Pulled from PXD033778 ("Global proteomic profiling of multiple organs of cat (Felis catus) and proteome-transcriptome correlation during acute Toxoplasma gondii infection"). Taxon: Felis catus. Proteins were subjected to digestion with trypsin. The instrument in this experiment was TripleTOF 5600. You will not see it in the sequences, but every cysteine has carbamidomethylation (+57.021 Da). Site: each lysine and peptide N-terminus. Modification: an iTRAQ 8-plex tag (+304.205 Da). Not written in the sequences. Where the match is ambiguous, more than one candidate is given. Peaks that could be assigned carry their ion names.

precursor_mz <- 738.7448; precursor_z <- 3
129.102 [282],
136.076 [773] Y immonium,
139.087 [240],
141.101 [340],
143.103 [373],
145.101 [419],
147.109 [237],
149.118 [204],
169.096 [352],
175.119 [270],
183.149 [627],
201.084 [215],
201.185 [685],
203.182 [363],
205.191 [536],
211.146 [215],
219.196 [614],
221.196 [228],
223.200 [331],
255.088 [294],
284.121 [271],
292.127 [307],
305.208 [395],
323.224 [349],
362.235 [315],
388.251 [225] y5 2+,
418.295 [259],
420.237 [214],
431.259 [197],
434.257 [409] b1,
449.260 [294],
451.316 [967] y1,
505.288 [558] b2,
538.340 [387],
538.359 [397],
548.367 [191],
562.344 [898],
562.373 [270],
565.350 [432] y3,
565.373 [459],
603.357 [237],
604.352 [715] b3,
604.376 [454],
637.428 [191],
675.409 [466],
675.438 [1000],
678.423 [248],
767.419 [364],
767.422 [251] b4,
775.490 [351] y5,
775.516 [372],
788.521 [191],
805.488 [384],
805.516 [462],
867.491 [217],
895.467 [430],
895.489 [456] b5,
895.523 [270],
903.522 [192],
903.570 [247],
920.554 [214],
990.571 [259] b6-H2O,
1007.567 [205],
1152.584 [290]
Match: EAVYQLAESGSPLGGK, firm
Formula: C84[13C]14H160N24[15N]2O31
Calculated mass: 2213.2153 Da
Intensity explained: 23%
Bond coverage: 8 of 15
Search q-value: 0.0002
From protein: FAD synthase (FLAD1, A0ABI7YX31)
Measured neutral mass: 2213.213 Da
Residues the ladder does not order: L6-S11, P12-L13